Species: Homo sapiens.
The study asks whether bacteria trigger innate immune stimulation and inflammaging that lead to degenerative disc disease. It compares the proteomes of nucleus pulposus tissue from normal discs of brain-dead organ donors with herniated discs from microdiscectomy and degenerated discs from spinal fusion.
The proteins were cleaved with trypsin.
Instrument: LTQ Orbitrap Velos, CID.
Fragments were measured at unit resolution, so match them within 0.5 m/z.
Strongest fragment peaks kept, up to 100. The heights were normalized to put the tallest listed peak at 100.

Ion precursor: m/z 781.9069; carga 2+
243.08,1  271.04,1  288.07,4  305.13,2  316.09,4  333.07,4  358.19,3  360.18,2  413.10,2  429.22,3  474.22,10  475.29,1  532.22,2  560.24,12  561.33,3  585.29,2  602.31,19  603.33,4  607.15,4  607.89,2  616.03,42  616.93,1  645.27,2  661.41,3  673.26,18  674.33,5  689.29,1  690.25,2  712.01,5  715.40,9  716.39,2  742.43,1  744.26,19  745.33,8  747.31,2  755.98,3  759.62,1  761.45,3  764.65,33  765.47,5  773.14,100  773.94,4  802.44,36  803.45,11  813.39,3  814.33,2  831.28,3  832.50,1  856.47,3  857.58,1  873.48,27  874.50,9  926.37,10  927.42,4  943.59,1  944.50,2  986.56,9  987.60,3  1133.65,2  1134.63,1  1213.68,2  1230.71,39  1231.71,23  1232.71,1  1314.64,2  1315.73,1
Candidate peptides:
* (cam)-QFPFLASIQNQGR (prob. 60%)
Explained peaks:
305.13  a2
316.09  b2-NH3
333.07  b2
358.19  y6²⁺
360.18  y3
474.22  y4
475.29  y4 iso1
560.24  b4-NH3
561.33  b4-NH3 iso1
585.29  y5-NH3
602.31  y5
603.33  y5 iso1
616.03  y11²⁺
673.26  b5-NH3
674.33  b5-NH3 iso1
690.25  b5
715.40  y6
716.39  y6 iso1
744.26  b6-NH3
745.33  b6-NH3 iso1
761.45  b6
773.14  prec-H2O²⁺
802.44  y7
803.45  y7 iso1
856.47  y8-NH3
857.58  y8-NH3 iso1
873.48  y8
874.50  y8 iso1
944.50  b8-NH3
986.56  y9
987.60  y9 iso1
1133.65  y10
1134.63  y10 iso1
1230.71  y11
1231.71  y11 iso1
1314.64  b11-NH3
1315.73  b11-NH3 iso1